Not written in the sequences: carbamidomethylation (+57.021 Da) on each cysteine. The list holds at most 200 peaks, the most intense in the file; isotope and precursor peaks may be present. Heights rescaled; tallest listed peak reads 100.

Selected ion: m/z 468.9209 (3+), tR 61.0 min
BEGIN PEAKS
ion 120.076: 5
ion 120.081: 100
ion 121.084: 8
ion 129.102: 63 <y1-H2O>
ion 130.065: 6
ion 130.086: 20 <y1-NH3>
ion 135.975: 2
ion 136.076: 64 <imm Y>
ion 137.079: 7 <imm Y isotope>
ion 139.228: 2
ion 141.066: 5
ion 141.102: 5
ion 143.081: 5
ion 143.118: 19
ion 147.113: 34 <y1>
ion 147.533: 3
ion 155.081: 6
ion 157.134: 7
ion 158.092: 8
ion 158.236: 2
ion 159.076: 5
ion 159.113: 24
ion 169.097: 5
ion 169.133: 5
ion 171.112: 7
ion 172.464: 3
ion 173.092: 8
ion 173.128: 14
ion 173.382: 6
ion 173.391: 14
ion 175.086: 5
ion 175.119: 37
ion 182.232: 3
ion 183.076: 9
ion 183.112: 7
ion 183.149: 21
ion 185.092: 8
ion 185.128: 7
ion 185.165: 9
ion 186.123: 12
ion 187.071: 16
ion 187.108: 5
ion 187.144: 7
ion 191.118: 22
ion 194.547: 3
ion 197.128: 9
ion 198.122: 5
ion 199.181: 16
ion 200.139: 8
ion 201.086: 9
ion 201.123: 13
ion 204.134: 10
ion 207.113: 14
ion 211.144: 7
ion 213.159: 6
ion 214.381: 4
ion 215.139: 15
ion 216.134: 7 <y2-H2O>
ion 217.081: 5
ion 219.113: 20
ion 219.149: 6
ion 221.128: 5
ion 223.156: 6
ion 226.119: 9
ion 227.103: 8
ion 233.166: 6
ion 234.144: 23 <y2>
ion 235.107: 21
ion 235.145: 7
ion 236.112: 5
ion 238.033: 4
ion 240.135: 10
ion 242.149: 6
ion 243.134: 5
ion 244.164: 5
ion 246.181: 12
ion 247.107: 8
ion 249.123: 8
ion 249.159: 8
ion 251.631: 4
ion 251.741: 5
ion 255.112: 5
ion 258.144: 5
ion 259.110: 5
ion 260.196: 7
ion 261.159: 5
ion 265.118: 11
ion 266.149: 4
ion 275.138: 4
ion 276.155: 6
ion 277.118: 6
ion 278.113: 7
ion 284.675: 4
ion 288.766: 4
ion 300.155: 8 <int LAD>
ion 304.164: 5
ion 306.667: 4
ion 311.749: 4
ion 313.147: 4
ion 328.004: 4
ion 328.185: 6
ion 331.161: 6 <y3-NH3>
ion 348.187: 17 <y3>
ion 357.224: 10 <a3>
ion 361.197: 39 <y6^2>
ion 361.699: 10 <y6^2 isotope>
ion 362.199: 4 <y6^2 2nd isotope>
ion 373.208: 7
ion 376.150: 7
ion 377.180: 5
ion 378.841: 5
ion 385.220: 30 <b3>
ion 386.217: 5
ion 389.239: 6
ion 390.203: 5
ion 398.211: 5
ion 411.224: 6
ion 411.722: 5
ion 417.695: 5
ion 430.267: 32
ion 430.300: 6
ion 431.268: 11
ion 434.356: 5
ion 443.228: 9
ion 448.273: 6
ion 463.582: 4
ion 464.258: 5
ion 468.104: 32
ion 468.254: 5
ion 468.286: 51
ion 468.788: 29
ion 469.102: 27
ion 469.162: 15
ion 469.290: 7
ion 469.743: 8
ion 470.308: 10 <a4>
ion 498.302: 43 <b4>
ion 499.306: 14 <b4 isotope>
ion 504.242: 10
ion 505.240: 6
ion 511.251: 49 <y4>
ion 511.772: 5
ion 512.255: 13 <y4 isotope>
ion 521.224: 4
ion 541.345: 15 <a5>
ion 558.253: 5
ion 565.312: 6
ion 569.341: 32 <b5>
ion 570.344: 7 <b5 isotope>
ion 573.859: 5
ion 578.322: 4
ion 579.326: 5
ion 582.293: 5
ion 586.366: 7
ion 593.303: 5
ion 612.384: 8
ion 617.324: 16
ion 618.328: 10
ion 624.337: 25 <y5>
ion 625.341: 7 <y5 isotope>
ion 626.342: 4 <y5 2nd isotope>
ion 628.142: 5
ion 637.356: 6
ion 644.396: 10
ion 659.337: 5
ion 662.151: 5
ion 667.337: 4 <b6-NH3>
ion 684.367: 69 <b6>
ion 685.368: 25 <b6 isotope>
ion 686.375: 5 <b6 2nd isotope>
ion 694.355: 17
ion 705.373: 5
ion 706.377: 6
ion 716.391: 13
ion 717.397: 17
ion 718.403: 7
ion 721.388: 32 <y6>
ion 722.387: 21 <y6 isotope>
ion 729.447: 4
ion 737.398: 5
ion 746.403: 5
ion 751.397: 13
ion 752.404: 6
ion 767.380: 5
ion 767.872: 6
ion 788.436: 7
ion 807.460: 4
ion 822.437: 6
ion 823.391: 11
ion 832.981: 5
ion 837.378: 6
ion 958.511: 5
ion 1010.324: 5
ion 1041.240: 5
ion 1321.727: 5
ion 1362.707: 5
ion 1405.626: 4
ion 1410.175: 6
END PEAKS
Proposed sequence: REVLADPLYNSK [very high, 99%]
PTMs: none
Molecular formula: C62H101N17O20
Precursor mass error: -0.0 ppm
Cleavages seen: 9 of 11

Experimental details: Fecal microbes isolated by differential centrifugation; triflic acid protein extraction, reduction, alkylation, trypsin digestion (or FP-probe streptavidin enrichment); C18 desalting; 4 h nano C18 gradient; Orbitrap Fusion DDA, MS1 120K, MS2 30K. Recorded for this sample: organism: human gut microbiota; material: fecal microbes (stool). Enzyme: trypsin. Mass spectrometer Orbitrap Fusion, fragmentation HCD.